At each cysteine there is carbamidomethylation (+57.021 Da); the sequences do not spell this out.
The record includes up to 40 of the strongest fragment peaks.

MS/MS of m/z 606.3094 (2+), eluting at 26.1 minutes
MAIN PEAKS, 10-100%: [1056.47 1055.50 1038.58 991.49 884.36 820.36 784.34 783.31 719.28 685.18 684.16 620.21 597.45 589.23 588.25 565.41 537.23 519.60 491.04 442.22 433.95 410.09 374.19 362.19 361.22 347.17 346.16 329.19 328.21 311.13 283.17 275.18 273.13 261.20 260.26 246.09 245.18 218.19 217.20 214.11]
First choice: GVGNTVM(ox)YVGAK
How sure: confident, 99%
Modifications: oxidation on M7
Molecular formula: C52H86N14O17S
Mass error: +2.2 ppm
Share of listed intensity explained: 43%
Bonds covered: 9 of 11
Taxon: Bacillus subtilis
Identified fragments:
275.18,y3
684.16,y6
783.31,y7
537.23,y5
1055.50,y10
374.19,y4
328.21,b4
884.36,y8
820.36,b8-H2O
597.45,precursor-H2O^2+
685.18,y6 M+1
218.19,y2
1056.47,y10 M+1
311.13,b4-NH3
214.11,b3
784.34,y7 M+1

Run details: organism=Bacillus subtilis subsp. subtilis NCIB 3610 = ATCC 6051 = DSM 10. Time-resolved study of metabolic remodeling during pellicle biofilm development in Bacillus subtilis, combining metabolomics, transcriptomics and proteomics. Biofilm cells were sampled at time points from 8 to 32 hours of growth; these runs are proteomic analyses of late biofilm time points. Sample conditions: strain: NCIB 3610; material: pellicle biofilm cells; time: 28 h. Proteins were cut into peptides with trypsin. Fragmentation was carried out by HCD. Fragment tolerance: 0.5 m/z.